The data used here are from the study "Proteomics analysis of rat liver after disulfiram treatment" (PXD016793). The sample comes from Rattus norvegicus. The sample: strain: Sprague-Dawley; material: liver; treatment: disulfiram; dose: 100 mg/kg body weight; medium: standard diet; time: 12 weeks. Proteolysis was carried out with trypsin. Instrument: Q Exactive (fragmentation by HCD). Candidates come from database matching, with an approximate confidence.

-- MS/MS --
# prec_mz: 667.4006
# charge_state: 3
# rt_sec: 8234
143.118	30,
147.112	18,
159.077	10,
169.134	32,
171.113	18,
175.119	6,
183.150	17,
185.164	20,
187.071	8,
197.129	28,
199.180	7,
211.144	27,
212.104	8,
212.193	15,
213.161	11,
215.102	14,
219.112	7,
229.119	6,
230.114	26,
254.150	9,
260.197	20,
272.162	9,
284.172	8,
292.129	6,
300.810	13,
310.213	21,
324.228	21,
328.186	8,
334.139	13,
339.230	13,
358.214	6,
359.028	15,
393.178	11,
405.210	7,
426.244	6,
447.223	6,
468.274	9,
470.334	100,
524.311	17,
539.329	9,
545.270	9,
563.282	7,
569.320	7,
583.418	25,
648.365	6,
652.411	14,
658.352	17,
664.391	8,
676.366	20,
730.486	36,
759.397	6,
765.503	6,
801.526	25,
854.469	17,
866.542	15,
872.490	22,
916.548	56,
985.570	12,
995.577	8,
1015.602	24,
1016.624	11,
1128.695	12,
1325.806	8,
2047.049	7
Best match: GLTQYIPVLVDAFLPLLK (prob. 0.99)
Modifications: none
Calculated monoisotopic mass: 1999.1758 Da
Intensity explained: 78%
Bond coverage: 13 of 17
Measured neutral mass: 1999.180 Da
Residues whose order the peaks leave open: G1-L2, Q4-Y5, P7-V8, P15-L16
Explained peaks: 143.118 a2, 147.112 y1, 159.077 DA-CO internal, 169.134 PV-CO internal, 171.113 b2, 183.150 IP-CO internal, 185.164 VL-CO internal, 187.071 DA internal, 197.129 PV internal, 211.144 IP internal, 212.104 TQ-H2O internal, 213.161 VL internal, 215.102 VD internal, 219.112 AF internal, 230.114 TQ internal, 254.150 b3-H2O, 260.197 y2, 272.162 b3, 292.129 QY internal, 310.213 IPV internal, 324.228 LPL internal, 328.186 LVD internal, 334.139 DAF internal, 358.214 FLP internal, 393.178 TQY internal, 405.210 QYI internal, 447.223 DAFL internal, 470.334 y4, 524.311 PVLVD internal, 545.270 b5-H2O, 563.282 b5, 583.418 y5, 658.352 b6-H2O, 676.366 b6, 730.486 y6, 801.526 y7, 854.469 b8-H2O, 872.490 b8, 916.548 y8, 985.570 b9, 1128.695 y10